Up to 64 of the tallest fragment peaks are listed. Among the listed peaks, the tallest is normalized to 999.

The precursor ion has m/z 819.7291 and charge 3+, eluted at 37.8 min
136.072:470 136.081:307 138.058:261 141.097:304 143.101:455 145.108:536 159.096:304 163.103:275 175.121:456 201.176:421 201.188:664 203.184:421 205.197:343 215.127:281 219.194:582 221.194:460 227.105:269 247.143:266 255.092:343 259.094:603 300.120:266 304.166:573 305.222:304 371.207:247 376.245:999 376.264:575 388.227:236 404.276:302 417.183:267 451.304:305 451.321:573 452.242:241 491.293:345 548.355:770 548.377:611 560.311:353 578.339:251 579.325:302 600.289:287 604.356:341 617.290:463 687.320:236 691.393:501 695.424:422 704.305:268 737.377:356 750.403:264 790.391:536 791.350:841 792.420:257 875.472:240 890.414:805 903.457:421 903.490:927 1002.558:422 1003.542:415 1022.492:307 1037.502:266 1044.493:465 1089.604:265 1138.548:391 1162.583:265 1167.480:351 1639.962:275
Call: [+304.2054]-WSPDLVTESTFVSSPEESR (99%)
Mods: an iTRAQ 8-plex tag on the N-terminus
Molecular formula: C101[13C]7H165N26[15N]O38
Monoisotopic mass: 2456.2014 Da
Precursor error: -14.6 ppm
Backbone bonds with an ion: 10 of 18
Species: Arachis hypogaea
Observed mass: 2456.165 Da
Residues the ladder does not order: S2-D4, T7-S9, P15-S18
Fragment assignments: 175.121 -> y1 | 300.120 -> internal SPD | 491.293 -> b1 | 560.311 -> b2-H2O | 617.290 -> y5 | 790.391 -> b4 | 791.350 -> y7 | 890.414 -> y8 | 903.490 -> b5 | 1002.558 -> b6 | 1037.502 -> y9 | 1138.548 -> y10

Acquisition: Origin (species): Arachis hypogaea. The sample: run type: fraction series; material: shell; extract: high-pH reversed-phase peptide fraction; itraq channels: mixed treatment conditions. Digested with trypsin. Data were collected on TripleTOF 5600.